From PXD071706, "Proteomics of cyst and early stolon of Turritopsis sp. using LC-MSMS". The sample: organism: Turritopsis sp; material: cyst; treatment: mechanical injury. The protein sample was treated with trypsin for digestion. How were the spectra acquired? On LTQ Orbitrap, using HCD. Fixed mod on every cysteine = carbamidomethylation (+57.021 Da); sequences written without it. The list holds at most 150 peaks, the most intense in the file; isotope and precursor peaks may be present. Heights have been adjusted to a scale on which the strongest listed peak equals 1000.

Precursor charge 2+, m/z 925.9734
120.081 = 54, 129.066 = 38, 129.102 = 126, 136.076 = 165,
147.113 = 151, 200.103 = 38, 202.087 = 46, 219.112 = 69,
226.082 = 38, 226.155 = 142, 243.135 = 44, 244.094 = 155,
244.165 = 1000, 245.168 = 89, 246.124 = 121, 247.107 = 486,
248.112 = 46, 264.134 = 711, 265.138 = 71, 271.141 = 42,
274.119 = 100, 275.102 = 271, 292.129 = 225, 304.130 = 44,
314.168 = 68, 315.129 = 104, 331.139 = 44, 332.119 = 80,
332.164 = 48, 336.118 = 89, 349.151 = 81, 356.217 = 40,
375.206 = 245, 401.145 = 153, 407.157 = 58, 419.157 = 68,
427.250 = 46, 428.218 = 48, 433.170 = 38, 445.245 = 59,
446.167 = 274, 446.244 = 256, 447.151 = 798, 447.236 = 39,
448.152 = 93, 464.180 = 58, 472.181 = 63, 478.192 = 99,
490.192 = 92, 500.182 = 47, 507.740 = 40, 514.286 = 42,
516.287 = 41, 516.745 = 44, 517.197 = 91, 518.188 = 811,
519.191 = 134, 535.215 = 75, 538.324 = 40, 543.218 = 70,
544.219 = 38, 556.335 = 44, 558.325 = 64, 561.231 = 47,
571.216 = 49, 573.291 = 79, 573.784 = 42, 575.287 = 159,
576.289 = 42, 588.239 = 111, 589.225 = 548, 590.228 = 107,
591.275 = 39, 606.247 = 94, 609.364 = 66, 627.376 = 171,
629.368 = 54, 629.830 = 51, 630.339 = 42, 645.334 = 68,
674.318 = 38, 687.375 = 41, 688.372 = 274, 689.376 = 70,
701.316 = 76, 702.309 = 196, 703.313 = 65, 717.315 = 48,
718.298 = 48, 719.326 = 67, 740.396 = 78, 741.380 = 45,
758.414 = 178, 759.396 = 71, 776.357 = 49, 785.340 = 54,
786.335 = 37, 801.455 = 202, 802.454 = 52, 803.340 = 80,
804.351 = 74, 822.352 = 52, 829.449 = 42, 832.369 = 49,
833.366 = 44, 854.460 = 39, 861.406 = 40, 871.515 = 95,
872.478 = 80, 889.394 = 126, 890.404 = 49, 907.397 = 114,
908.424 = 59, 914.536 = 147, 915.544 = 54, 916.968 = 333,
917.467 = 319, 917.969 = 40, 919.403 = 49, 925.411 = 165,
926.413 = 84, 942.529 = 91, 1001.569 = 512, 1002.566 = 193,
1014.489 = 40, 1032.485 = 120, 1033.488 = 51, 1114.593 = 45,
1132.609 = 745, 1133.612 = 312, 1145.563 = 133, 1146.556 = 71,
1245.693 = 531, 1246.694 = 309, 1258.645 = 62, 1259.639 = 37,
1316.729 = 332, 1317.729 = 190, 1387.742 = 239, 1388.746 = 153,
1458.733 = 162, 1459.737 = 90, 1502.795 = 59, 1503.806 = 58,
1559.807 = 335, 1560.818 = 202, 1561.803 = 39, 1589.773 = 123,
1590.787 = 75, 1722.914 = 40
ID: QYGN(deam)AALMSLILEAMPK
Certainty: 99%
Calculated monoisotopic mass: 1849.9318 Da; Precursor error: +0.2 ppm; Matched intensity: 73%
Assigned peaks: 244.165: y2, 518.188: b5-NH3, 447.151: b4-NH3, 1132.609: y10, 264.134: a2, 589.225: b6-NH3, 1245.693: y11, 1001.569: y9, 1559.807: y15, 916.968: precursor-H2O 2+, 1316.729: y12, 917.467: precursor-H2O 2+ M+1, 1133.612: y10 M+1, 1246.694: y11 M+1, 688.372: y6, 446.167: b4-H2O, 275.102: b2-NH3, 446.244: y4, 375.206: y3, 292.129: b2, 1560.818: y15 M+1, 801.455: y7, 702.309: b7-NH3, 1002.566: y9 M+1, 1317.729: y12 M+1, 136.076: imm. Y, 1458.733: b14-H2O, 575.287: y5, 244.094: internal-GN(deam)A, 147.113: y1, 914.536: y8, 226.155: y2-H2O, 519.191: b5-NH3 M+1, 1145.563: b11-H2O, 129.102: y1-H2O, 1589.773: b15-H2O, 1032.485: b10-H2O, 588.239: b6-H2O, 590.228: b6-NH3 M+1, 315.129: internal-GN(deam)AA, 274.119: b2-H2O, 606.247: b6, 448.152: b4-NH3 M+1, 517.197: b5-H2O, 1459.737: b14-H2O M+1, 336.118: internal-YGN(deam), 245.168: y2 M+1, 349.151: b3, 332.119: b3-NH3, 701.316: b7-H2O, 1590.787: b15-H2O M+1, 535.215: b5, 265.138: a2 M+1, 689.376: y6 M+1, 314.168: internal-LEA, 719.326: b7, 703.313: b7-NH3 M+1, 1258.645: b12-H2O, 1502.795: y14, 445.245: internal-LMSL, 407.157: internal-YGN(deam)A, 1503.806: y14 M+1, 464.180: b4, 915.544: y8 M+1, 802.454: y7 M+1, 1033.488: b10-H2O M+1, 919.403: b9-H2O, 832.369: b8-H2O, 332.164: internal-LMS, 1114.593: y10-H2O, 243.135: internal-LE, 331.139: b3-H2O, 833.366: b8-H2O M+1, 576.289: y5 M+1, 356.217: internal-ILE, 917.969: precursor-H2O 2+ M+2, 1259.639: b12-H2O M+1